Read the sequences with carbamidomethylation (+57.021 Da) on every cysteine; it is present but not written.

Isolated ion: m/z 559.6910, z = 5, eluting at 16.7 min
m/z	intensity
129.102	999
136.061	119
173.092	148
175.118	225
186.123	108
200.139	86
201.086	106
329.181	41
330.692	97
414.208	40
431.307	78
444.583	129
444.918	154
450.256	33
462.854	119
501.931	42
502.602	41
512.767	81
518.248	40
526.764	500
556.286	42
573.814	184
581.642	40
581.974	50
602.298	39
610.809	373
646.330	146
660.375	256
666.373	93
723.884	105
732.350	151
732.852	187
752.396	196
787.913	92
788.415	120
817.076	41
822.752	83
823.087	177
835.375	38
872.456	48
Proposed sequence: KAEGGGGGGRPGAPAAGDGKTEQKGGDKKR (90%)
Formula: C113H192N42O41
Precursor error: -1.6 ppm
Intensity explained: 74%
From protein: Heterogeneous nuclear ribonucleoprotein U (HNRNPU, Q00839)
Residues: 215-244
Species: Homo sapiens
Precursor neutral mass: 2793.419 Da
Residues the ladder does not order: K1-A2, G4-R10, P11-A13, P14-A15, G19-K20, T21-K24, G25-D27
Peak annotations:
| m/z | ion |
|---|---|
| 175.12 | y1 |
| 431.31 | y3 |
| 660.38 | y6 |
| 330.69 | y6 2+ |
| 573.81 | y10 2+ |
| 666.37 | y12 2+ |
| 444.58 | y12 3+ |
| 723.88 | y13 2+ |
| 752.40 | y14 2+ |
| 501.93 | y14 3+ |
| 787.91 | y15 2+ |
| 581.64 | y17 3+ |
| 822.75 | y27 3+ |
| 200.14 | b2 |
| 329.18 | b3 |
| 414.21 | b10 2+ |
| 526.76 | b13 2+ |
| 610.81 | b15 2+ |
| 646.33 | b16 2+ |
| 732.35 | b18 2+ |
| 450.26 | y8-NH3 2+ |
| 518.25 | b13-NH3 2+ |
| 602.30 | b15-NH3 2+ |
| 556.29 | precursor-NH3 5+ |
| 173.09 | internal AE-CO |
| 186.12 | internal GK |
| 201.09 | internal AE |
| 444.92 | y12 3+ isotope |
| 581.97 | y17 3+ isotope |
| 732.85 | b18 2+ isotope |
| 788.42 | y15 2+ isotope |
| 823.09 | y27 3+ isotope |

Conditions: Sample organism: Homo sapiens. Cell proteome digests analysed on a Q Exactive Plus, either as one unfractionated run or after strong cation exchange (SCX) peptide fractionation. Proteins were cut into peptides with trypsin. MS2 fragmentation method: HCD.